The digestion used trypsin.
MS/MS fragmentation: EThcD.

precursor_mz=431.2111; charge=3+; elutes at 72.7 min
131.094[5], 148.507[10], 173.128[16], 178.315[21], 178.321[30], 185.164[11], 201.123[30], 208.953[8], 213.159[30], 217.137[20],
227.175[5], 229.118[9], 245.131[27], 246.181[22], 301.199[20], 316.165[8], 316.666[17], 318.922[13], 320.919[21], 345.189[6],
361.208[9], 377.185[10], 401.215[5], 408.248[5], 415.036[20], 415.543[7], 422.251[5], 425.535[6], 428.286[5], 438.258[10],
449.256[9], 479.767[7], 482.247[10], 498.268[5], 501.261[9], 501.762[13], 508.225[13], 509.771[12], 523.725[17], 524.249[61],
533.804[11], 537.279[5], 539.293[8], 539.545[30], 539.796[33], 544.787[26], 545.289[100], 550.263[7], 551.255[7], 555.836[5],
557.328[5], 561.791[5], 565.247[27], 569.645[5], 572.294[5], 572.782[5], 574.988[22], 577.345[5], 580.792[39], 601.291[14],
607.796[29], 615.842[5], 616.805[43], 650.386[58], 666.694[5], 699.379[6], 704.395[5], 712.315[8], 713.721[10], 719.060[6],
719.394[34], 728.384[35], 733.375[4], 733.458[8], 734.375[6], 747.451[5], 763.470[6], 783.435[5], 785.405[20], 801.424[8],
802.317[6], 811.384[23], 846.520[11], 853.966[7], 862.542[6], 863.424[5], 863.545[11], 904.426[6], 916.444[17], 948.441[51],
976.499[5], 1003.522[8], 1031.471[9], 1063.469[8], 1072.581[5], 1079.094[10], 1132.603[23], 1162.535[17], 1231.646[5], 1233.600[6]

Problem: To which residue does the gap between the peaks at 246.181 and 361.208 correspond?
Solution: The spacing comes out at 115.027. That corresponds to aspartate (D), residue mass 115.027.

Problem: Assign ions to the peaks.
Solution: z1 (131.09) | a2 (217.14) | b2 (245.13) | y2 (246.18) | z3 (345.19) | y3 (361.21) | c3 (377.19) | y7++ (401.22) | precursor-NH3+++ (425.54) | z4 (482.25) | y4 (498.27) | c4 (508.23) | b9++ (523.73) | y9++ (524.25) | c5 (565.25) | z10++ (572.78) | y10++ (580.79) | c6 (712.32) | z6 (728.38) | z7 (785.41) | y7 (801.42) | c7 (811.38) | z8 (916.44) | c8 (948.44) | z9 (1031.47) | c9 (1063.47) | c10 (1162.54)

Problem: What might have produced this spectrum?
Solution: MLDMGFVHDVK
Confidence: 99%